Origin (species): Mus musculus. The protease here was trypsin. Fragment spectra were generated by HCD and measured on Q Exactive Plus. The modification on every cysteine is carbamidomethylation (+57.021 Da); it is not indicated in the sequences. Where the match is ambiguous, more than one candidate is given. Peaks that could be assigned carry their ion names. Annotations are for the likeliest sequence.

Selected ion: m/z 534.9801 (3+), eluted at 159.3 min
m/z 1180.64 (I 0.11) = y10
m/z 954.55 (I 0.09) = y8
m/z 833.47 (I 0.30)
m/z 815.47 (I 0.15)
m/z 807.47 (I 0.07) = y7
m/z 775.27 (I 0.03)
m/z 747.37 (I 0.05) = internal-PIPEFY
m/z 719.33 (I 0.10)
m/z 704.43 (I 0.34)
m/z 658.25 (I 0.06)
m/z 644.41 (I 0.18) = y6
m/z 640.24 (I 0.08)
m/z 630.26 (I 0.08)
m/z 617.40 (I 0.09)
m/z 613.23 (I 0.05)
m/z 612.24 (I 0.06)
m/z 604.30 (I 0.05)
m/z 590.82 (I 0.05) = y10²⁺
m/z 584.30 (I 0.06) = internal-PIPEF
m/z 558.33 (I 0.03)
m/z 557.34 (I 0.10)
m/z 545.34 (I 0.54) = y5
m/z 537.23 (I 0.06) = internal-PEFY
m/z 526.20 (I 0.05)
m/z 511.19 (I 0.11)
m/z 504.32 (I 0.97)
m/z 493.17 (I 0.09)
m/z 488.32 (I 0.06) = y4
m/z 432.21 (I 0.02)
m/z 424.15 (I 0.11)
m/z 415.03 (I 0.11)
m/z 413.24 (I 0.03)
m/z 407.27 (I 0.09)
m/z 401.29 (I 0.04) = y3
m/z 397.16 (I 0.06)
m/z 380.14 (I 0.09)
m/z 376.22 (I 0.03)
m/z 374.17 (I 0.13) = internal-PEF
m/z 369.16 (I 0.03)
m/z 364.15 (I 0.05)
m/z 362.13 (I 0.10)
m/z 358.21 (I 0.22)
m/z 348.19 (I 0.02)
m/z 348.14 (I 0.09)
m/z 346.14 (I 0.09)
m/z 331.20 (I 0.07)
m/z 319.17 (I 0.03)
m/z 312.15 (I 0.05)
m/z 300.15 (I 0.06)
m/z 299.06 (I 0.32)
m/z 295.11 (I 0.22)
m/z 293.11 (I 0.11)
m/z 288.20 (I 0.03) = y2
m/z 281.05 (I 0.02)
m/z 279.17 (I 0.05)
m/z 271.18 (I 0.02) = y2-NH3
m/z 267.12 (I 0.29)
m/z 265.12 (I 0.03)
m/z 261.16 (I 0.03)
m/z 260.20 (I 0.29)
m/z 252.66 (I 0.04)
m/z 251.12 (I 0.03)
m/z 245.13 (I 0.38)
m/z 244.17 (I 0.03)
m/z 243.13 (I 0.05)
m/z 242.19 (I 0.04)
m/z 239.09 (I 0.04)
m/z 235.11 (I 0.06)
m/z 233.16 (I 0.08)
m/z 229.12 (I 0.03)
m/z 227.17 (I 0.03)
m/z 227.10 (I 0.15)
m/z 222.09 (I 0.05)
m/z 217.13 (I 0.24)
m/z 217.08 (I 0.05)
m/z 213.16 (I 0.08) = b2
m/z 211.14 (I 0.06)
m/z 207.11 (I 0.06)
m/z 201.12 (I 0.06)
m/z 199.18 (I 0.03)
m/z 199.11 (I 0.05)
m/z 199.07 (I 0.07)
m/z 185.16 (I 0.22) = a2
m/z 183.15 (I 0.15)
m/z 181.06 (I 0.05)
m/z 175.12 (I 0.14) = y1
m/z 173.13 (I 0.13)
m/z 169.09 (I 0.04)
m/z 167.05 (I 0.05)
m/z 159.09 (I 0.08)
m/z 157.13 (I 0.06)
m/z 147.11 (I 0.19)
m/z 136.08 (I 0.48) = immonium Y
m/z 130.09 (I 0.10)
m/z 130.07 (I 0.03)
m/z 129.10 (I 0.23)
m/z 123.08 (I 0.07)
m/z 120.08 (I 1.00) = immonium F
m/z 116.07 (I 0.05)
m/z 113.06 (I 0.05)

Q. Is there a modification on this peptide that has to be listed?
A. None.

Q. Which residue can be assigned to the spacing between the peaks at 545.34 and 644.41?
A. Subtraction gives 99.07, which matches the residue mass of valine (V) (99.07).

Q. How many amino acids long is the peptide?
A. 14 residues.

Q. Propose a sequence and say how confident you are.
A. VLPIPEFYVGSILR 99%
Probable co-eluting peptide: MYESFIESLPFLK (3+), giving y1 = 147.11 | y2 = 260.20 | b2 = 295.11 | y3 = 407.27 | b3 = 424.15 | y4 = 504.32 | b4 = 511.19 | y5 = 617.40 | b5 = 658.25 | y6 = 704.43 | y7 = 833.47